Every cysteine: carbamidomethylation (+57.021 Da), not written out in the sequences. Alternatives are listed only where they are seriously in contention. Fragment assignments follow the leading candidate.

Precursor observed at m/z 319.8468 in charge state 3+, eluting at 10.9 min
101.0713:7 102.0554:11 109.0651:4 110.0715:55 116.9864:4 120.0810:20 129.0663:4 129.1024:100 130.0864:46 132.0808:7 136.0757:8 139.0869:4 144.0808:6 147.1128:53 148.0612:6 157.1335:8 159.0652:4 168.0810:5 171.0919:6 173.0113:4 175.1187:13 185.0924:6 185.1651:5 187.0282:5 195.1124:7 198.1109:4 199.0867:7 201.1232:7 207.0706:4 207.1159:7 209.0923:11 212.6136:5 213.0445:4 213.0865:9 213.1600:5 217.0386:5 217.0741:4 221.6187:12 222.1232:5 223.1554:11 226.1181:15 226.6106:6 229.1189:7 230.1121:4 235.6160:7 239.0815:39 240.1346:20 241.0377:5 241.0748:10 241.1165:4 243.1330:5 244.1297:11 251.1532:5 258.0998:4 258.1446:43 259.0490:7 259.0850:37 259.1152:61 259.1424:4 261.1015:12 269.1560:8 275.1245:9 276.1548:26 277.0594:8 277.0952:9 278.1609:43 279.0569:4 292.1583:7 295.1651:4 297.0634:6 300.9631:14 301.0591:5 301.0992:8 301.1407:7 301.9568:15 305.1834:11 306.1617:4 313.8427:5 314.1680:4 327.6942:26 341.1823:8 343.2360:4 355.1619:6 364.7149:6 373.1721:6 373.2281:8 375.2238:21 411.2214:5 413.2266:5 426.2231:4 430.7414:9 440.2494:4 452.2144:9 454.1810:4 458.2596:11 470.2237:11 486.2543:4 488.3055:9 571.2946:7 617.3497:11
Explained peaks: immonium E 102.0554; y1-H2O 129.1024; y1-NH3 130.0864; y1 147.1128; b3^2 171.0919; a2 185.0924; b2 213.0865; b4-H2O^2 226.6106; b4^2 235.6160; y2-H2O 258.1446; y2 276.1548; b5^2 292.1583; precursor-H2O^3 313.8427; precursor-NH3^3 314.1680; b3 341.1823; DKE-H2O internal 355.1619; y6-NH3^2 364.7149; DKE internal 373.1721; y6^2 373.2281; y3 375.2238; y7^2 430.7414; b4-H2O 452.2144; b4 470.2237; DKEL internal 486.2543; y4 488.3055; y5 617.3497
Interpretation: PDKELVEK
Certainty: 0.99
Modified residues: none
Calculated mass: 956.5179 Da
Error: +0.7 ppm
Matched intensity: 37%
Observed mass: 956.519 Da
Termini: one end was not made by the enzyme

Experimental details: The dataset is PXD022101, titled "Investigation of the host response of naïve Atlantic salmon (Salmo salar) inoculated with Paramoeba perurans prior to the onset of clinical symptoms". The biological material was derived from Salmo salar. Experimental condition: material: blood serum. Proteins were subjected to digestion with trypsin. The peptide ions were fragmented by HCD; the mass spectrometer was Q Exactive.